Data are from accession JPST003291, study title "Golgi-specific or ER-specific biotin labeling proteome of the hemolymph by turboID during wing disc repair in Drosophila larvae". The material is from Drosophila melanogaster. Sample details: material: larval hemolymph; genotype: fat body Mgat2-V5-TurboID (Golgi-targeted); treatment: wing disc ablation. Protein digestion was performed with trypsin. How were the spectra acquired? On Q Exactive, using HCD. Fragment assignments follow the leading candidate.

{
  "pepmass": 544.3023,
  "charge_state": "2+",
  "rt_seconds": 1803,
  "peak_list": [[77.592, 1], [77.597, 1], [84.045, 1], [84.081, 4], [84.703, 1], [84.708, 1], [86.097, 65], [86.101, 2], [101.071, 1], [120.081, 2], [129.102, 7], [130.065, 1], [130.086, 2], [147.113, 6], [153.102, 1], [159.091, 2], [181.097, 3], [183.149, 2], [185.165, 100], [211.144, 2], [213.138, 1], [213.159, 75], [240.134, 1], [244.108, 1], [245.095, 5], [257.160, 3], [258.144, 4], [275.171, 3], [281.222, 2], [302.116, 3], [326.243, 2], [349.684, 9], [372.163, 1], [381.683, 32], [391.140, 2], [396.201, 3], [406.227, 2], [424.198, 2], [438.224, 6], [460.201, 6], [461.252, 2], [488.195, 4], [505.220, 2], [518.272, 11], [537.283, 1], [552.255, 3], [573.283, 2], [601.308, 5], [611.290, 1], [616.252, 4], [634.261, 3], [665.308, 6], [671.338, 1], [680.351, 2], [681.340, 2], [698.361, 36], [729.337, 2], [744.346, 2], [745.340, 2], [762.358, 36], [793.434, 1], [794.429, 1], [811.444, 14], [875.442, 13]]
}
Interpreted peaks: 147.113 -> y1; 275.171 -> y2; 461.252 -> y3; 518.272 -> y4; 665.308 -> y5; 762.358 -> y6; 381.683 -> y6 2+; 875.442 -> y7; 438.224 -> y7 2+; 213.159 -> b2; 326.243 -> b3; 129.102 -> y1-H2O; 130.086 -> y1-NH3; 257.160 -> y2-H2O; 258.144 -> y2-NH3; 601.308 -> y5-CH4SO; 698.361 -> y6-CH4SO; 349.684 -> y6-CH4SO 2+; 811.444 -> y7-CH4SO; 406.227 -> y7-CH4SO 2+; 185.165 -> a2; 183.149 -> int LP-CO; 211.144 -> int LP; 244.108 -> int GW; 245.095 -> int PM[+15.9949]; 302.116 -> int PM[+15.9949]G; 372.163 -> int GWQ; 391.140 -> int M[+15.9949]GW; 488.195 -> int PM[+15.9949]GW; 616.252 -> int PM[+15.9949]GWQ; 84.045 -> Imm-Q-NH3; 84.081 -> Imm-K-NH3; 86.097 -> Imm-L/I; 101.071 -> Imm-Q; 159.091 -> Imm-W
Best match: LVLPM[+15.9949]GWQK (near certain, 99%)
Chemical formula: C51H82N12O12S
Theoretical neutral mass: 1086.5896 Da
Cleavages seen: 7 of 8
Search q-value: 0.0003